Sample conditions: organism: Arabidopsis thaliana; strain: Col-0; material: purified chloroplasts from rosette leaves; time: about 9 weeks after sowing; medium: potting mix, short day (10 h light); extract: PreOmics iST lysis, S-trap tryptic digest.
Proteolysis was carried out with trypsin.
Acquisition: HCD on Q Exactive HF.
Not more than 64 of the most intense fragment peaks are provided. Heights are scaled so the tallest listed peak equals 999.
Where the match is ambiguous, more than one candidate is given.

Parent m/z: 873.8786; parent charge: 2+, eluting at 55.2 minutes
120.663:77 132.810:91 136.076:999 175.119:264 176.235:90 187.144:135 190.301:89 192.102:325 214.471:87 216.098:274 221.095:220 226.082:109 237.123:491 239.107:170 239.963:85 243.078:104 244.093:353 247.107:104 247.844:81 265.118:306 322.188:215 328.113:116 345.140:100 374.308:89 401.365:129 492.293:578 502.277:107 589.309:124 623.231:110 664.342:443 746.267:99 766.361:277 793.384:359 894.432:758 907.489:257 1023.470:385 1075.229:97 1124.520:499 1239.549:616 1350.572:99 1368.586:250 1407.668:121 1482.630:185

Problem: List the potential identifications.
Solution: YTNEDTETEGDGIFR (99%)

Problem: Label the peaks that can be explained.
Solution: 136.076 [imm. Y], 175.119 [y1], 216.098 [int. TN], 226.082 [int. NE-H2O], 237.123 [a2], 244.093 [int. NE], 247.107 [b2-H2O], 265.118 [b2], 322.188 [y2], 345.140 [int. TNE], 492.293 [y4], 589.309 [y5-H2O], 623.231 [b5], 664.342 [y6], 793.384 [y7], 894.432 [y8], 1023.470 [y9], 1124.520 [y10], 1239.549 [y11], 1350.572 [y12-H2O], 1368.586 [y12], 1482.630 [y13]

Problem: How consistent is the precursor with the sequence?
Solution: Calculated m/z 873.8763 implies an error of +2.6 ppm.

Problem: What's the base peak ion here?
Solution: Peak m/z 136.076 -> imm. Y: the immonium ion of tyrosine.